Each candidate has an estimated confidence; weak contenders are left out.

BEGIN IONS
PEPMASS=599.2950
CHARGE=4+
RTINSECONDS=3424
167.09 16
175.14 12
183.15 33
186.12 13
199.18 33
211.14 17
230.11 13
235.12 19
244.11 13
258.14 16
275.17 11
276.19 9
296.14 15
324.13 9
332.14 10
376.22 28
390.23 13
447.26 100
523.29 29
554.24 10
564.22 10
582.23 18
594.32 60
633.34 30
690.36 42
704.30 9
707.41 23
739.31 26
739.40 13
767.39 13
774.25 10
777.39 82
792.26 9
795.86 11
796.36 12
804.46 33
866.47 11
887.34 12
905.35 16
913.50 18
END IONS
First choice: [+57.0215]-KGDTFSC[+57.0215]MVGHEALPLAFTQK - 0.25; K[+57.0215]GDTFSC[+57.0215]MVGHEALPLAFTQK - 0.05; other - 0.70
The site of the modification is ambiguous.
Neutral mass: 2393.151 Da
Assignments for the first candidate: 186.12 [b1], 230.11 [b4^2], 258.14 [y2-NH3], 275.17 [y2], 324.13 [int(GHE)], 376.22 [y3], 523.29 [y4], 594.32 [y5], 707.41 [y6], 739.31 [b13^2], 795.86 [b14^2], 796.36 [b14^2 iso1], 804.46 [y7]

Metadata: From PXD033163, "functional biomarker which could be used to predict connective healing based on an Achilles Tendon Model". The sample is from Homo sapiens. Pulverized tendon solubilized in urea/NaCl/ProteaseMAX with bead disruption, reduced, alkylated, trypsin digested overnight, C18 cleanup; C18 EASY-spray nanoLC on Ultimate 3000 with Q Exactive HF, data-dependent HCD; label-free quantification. Experimental condition: material: Achilles tendon biopsy; clinical group: acute Achilles tendon rupture; method: C18 nanoLC, Q Exactive HF, data-dependent HCD. Protein digestion was performed with trypsin. The technique used to fragment the peptides was HCD.